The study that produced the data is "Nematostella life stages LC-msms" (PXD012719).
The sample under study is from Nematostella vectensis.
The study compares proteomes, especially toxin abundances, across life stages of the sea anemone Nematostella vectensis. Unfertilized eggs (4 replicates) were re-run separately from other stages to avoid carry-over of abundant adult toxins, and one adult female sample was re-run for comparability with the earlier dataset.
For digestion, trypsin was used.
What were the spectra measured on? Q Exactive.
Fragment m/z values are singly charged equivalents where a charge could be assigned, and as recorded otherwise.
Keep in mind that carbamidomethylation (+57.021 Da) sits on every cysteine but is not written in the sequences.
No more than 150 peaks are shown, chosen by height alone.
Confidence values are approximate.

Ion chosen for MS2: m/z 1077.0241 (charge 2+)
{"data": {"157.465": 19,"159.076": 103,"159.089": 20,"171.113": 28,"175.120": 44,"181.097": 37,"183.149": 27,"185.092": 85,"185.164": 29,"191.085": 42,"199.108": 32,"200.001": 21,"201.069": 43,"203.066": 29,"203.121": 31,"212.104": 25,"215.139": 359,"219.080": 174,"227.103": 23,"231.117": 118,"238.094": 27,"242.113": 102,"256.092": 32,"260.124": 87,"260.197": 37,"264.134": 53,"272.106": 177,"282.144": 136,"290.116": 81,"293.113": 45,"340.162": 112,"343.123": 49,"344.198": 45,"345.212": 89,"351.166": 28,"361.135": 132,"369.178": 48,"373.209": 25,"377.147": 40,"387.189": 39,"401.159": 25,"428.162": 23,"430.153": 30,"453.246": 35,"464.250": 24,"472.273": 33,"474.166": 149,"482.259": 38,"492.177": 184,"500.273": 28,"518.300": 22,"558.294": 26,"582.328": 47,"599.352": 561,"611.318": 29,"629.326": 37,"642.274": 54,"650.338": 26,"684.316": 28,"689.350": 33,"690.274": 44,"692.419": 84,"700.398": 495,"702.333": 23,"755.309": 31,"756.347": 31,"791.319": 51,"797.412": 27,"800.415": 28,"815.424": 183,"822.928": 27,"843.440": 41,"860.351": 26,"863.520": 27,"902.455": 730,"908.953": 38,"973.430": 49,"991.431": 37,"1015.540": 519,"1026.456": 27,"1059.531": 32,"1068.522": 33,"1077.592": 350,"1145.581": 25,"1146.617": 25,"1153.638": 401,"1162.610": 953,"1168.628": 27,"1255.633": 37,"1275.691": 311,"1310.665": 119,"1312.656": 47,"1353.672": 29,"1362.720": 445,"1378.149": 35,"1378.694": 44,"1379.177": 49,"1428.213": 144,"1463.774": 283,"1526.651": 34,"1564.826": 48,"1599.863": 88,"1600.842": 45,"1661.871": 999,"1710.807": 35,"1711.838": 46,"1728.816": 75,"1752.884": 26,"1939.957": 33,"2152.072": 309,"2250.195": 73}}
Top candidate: MSASDPTTSIFLSDTPNQIK, very strong, 99%
Modified residues: none | Elemental formula: C92H149N23O34S | Backbone bonds with an ion: 15 of 19 | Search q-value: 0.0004 | From protein: Tryptophan--tRNA ligase, cytoplasmic (NEMVEDRAFT_v1g217048, A7ST23) | Organism: Nematostella vectensis | Measured neutral mass: 2152.034 Da
Assignments: 159.076 int SA, 171.113 int PT-28, 181.097 int PT-18, 191.085 a2, 199.108 int PT, 201.069 b2-18, 203.066 int SD, 212.104 int PN, 219.080 b2, 260.197 y2, 272.106 b3-18, 290.116 b3, 340.162 int PNQ, 361.135 int SASD, 377.147 b4, 387.189 int PTTS, 453.246 int PNQI, 474.166 b5-18, 492.177 b5, 500.273 int PTTSI, 582.328 y5-17, 599.352 y5, 690.274 b7, 700.398 y6, 791.319 b8, 797.412 y7-18, 815.424 y7, 822.928 y15-17(2+), 860.351 b9-18, 902.455 y8, 973.430 b10-18, 991.431 b10, 1015.540 y9, 1068.522 parent-17(2+), 1145.581 y10-17, 1162.610 y10, 1275.691 y11, 1362.720 y12, 1463.774 y13, 1564.826 y14, 1661.871 y15